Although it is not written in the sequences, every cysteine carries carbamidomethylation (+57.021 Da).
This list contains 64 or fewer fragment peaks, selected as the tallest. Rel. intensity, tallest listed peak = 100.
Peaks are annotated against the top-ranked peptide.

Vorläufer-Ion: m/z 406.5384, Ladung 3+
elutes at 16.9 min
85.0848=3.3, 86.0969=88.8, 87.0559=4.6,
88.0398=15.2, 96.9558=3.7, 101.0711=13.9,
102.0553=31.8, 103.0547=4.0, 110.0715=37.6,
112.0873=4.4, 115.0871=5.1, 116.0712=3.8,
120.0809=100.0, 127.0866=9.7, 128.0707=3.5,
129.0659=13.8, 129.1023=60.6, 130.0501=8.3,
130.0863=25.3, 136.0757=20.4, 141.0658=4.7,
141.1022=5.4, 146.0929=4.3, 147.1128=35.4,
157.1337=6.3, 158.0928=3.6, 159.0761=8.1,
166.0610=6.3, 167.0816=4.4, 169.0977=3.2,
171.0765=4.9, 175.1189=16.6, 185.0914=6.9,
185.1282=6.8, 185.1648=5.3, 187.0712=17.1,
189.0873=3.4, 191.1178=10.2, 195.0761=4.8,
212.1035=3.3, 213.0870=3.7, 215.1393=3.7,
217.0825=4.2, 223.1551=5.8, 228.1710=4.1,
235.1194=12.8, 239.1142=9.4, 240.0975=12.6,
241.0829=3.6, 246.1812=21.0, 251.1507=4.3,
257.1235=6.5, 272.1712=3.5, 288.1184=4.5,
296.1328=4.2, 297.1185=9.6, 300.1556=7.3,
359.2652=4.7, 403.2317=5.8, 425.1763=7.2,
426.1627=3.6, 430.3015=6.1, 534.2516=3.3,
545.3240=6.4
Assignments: 147.1128 [y1 +K]; 246.1812 [y2 +V]; 359.2652 [y3 +I]; 430.3015 [y4 +A]; 545.3240 [y5 +D]; 257.1235 [b2 +QQ]; 129.1023 [y1-18]; 130.0863 [y1-17]; 228.1710 [y2-18]; 239.1142 [b2-18]; 240.0975 [b2-17]; 296.1328 [b3-18]; 297.1185 [b3-17]; 425.1763 [b4-18]; 426.1627 [b4-17]; 101.0711 [a1]; 288.1184 [int(TDA)]; 300.1556 [int(DAI)]; 86.0969 [imm L/I]; 88.0398 [imm D]; 102.0553 [imm E]
Candidate: QQGEETDAIVK, probability 99%
Modifications: none; Mass error: -0.1 ppm; Matched intensity: 49%; Cleavages seen: 6 of 10; Neutral mass: 1216.593 Da; Order taken from the database: G3-T6

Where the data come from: Proteolysis was carried out with trypsin. Fragmentation: HCD.